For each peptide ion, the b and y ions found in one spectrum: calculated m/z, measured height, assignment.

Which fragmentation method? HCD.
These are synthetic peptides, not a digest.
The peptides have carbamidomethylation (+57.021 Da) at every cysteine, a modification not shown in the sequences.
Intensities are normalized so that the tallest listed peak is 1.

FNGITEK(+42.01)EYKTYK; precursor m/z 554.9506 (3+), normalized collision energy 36
147.113  1.00 y1
1001.530  0.74 y7
616.314  0.67 y9 2+
831.425  0.62 y6
702.382  0.60 y5
1231.620  0.56 y9
310.176  0.54 y2
411.224  0.50 y3
262.119  0.48 b2
501.269  0.47 y7 2+
539.319  0.37 y4
319.140  0.36 b3
832.420  0.35 b7
565.790  0.26 y8 2+
1130.573  0.26 y8
701.367  0.12 y11 2+

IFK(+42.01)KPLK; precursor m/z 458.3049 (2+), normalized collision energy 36
357.250  1.00 y3
802.519  0.54 y6
655.450  0.46 y5
485.345  0.35 y4
147.113  0.28 y1
401.763  0.26 y6 2+
260.197  0.10 y2
431.265  0.07 b3
261.160  0.05 b2
328.229  0.05 y5 2+

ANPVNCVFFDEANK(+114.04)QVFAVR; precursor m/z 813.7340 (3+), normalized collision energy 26
1029.497  1.00 y16 2+
1127.557  0.97 y18 2+
186.087  0.74 b2
492.293  0.74 y4
719.420  0.69 y6
842.926  0.49 y13 2+
591.361  0.46 y5
175.119  0.40 y1
345.224  0.40 y3
283.140  0.31 b3
972.475  0.31 y15 2+
769.392  0.26 y12 2+
892.460  0.23 y14 2+
1075.601  0.23 y8
382.208  0.20 b4
538.304  0.20 y8 2+
1079.031  0.20 y17 2+
274.187  0.17 y2
481.283  0.17 y7 2+
961.558  0.17 y7
1390.707  0.17 y11
573.823  0.14 y9 2+
1146.638  0.14 y9
1684.844  0.14 y13
638.344  0.11 y10 2+
695.857  0.11 y11 2+
1275.680  0.11 y10
1537.776  0.11 y12
496.251  0.06 b5
656.282  0.06 b6
755.350  0.06 b7
1293.557  0.06 b11

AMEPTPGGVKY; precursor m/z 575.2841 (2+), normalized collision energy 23
818.441  1.00 y8
203.085  0.58 b2
332.127  0.44 b3
947.483  0.28 y9
620.340  0.25 y6
409.724  0.24 y8 2+
310.176  0.21 y2
474.245  0.21 y9 2+
840.392  0.11 b9
182.081  0.08 y1
539.766  0.05 y10 2+
310.674  0.04 y6 2+
530.228  0.04 b5
721.388  0.04 y7
361.198  0.03 y7 2+
523.287  0.02 y5

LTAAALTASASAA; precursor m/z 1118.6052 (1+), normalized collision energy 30
428.250  1.00 b5
357.213  0.54 b4
541.334  0.50 b6
642.382  0.39 b7
713.419  0.21 b8
800.451  0.17 b9
286.176  0.14 b3

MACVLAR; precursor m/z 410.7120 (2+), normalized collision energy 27
618.339  1.00 y5
689.376  0.71 y6
458.309  0.38 y4
359.240  0.29 y3
203.085  0.22 b2
309.673  0.16 y5 2+
363.116  0.14 b3
175.119  0.09 y1
246.156  0.09 y2
345.192  0.03 y6 2+

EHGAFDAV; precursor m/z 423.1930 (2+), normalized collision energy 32
118.086  1.00 y1
267.109  0.58 b2
657.263  0.49 b6
395.167  0.35 b4
324.130  0.34 b3
728.300  0.24 b7
189.123  0.22 y2
542.236  0.19 b5
329.135  0.02 b6 2+

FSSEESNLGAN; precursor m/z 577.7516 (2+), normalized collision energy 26
133.061  1.00 y1
261.119  0.34 y3
204.098  0.15 y2
374.203  0.15 y4
781.300  0.13 b7
1022.443  0.11 b10
951.405  0.10 b9
894.384  0.09 b8
235.108  0.05 b2
488.246  0.05 y5

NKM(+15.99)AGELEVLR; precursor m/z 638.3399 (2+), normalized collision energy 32
886.499  1.00 y8
1033.535  0.61 y9
815.462  0.56 y7
243.145  0.53 b2
581.318  0.26 y10 2+
175.119  0.19 y1
629.398  0.18 y5
387.271  0.14 y3
390.181  0.13 b3
758.441  0.09 y6
461.218  0.08 b4
516.314  0.08 y4
288.203  0.06 y2
517.271  0.03 y9 2+
647.282  0.02 b6
889.408  0.02 b8
988.477  0.02 b9
518.239  0.01 b5
760.366  0.01 b7

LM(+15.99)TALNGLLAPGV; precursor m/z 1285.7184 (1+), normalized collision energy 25
1014.565  1.00 b10
830.444  0.52 b8
943.528  0.42 b9
660.339  0.21 b6
717.360  0.21 b7
433.212  0.17 b4

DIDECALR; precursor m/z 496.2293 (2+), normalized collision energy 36
175.119  1.00 y1
763.340  0.90 y6
648.313  0.30 y5
519.271  0.22 y4
229.118  0.10 b2
359.240  0.09 y3
288.203  0.06 y2
344.145  0.03 b3

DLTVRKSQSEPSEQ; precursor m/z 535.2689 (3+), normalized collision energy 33
147.076  1.00 y1
664.844  0.23 b12 2+
572.801  0.20 b10 2+
229.118  0.18 b2
729.365  0.17 b13 2+
621.328  0.14 b11 2+
1144.596  0.11 b10
330.166  0.10 b3
585.336  0.05 b5
928.521  0.03 b8
276.119  0.02 y2
460.204  0.02 y4
508.280  0.02 b9 2+
713.430  0.02 b6
1015.553  0.02 b9
464.764  0.01 b8 2+
637.820  0.01 y11 2+
800.462  0.01 b7

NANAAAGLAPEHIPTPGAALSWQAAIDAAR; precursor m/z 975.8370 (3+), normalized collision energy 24
1207.135  1.00 y24 2+
1242.653  1.00 y25 2+
1086.563  0.75 y21 2+
1122.082  0.62 y22 2+
1278.172  0.62 y26 2+
1088.548  0.50 y10
687.378  0.38 y7
749.394  0.38 y15 2+
754.384  0.25 b9
815.437  0.25 y8
848.444  0.25 y17 2+
862.939  0.25 b19 2+
1001.516  0.25 y9
1201.632  0.25 y11
1313.690  0.25 y27 2+
1428.723  0.25 b15
1695.881  0.25 y17